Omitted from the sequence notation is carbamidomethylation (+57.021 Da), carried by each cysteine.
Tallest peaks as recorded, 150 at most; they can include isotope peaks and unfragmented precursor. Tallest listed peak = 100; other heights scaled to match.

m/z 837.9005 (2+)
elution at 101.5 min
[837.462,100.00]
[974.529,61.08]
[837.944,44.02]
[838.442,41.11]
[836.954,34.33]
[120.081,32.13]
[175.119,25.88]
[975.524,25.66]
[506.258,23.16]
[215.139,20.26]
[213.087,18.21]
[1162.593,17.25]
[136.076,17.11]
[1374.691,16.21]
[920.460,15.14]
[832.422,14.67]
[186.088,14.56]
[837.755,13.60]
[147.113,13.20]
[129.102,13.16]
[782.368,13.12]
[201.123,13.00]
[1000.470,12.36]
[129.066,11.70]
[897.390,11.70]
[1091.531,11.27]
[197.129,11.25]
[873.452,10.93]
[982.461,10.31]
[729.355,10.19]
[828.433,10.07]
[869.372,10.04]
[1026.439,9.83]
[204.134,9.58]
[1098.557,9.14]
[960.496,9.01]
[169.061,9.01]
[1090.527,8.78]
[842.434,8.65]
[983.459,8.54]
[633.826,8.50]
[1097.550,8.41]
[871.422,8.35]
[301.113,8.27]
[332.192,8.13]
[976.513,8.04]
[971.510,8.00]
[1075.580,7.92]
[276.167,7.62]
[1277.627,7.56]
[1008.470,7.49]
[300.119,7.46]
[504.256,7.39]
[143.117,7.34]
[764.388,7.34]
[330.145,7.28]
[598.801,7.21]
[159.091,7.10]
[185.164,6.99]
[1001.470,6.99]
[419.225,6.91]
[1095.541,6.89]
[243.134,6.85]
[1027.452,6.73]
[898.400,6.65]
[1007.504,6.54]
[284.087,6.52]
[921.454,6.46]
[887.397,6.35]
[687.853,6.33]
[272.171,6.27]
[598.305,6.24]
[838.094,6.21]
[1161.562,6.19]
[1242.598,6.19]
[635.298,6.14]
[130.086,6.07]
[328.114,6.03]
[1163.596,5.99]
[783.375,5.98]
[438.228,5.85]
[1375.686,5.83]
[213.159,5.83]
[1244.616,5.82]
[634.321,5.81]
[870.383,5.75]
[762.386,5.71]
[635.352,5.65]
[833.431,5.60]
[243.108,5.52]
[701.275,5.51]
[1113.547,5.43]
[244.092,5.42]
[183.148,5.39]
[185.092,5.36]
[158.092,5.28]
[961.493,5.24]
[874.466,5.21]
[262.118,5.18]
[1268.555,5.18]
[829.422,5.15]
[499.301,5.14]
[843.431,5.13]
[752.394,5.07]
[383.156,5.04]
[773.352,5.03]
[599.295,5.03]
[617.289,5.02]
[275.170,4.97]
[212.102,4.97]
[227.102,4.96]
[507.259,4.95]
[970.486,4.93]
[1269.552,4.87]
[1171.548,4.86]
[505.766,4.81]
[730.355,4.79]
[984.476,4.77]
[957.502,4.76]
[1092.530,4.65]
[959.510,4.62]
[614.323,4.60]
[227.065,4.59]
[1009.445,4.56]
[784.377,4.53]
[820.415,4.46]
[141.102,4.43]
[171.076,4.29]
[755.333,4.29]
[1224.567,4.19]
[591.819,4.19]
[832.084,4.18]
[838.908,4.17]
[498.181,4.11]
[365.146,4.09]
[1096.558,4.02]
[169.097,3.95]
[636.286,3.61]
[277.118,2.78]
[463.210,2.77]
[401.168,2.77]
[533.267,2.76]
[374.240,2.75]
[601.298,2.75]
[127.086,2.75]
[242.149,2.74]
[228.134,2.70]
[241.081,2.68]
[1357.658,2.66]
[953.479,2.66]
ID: GQDPDSTPLENFNIK (very strong, 99%)
Formula: C72H111N19O27
Theoretical neutral mass: 1673.7897 Da
Precursor error: -1.9 ppm
Matched intensity: 21%
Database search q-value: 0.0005
Observed mass: 1673.786 Da
Order not shown by the fragments: G1-Q2, D5-S6, P8-L9, N11-F12, N13-I14
Explained peaks: 120.081 = imm F; 129.102 = y1-H2O; 130.086 = y1-NH3; 147.113 = y1; 158.092 = a2; 169.061 = b2-NH3; 186.088 = b2; 284.087 = b3-NH3; 300.119 = internal-PDS; 301.113 = b3; 328.114 = internal-DPD; 374.240 = y3; 401.168 = internal-PDST; 601.298 = internal-PLENF; 635.352 = y5; 687.853 = y12++; 701.275 = b7; 764.388 = y6; 957.502 = y8-NH3; 974.529 = y8; 975.524 = y8 isotope; 1075.580 = y9; 1277.627 = y11; 1357.658 = y12-NH3; 1374.691 = y12; 1375.686 = y12 isotope

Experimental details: The biological source of the sample is Mus musculus. The sample: genotype: wild type. Protease for the digest: trypsin. MS2 spectra: HCD, acquired on Q Exactive Plus.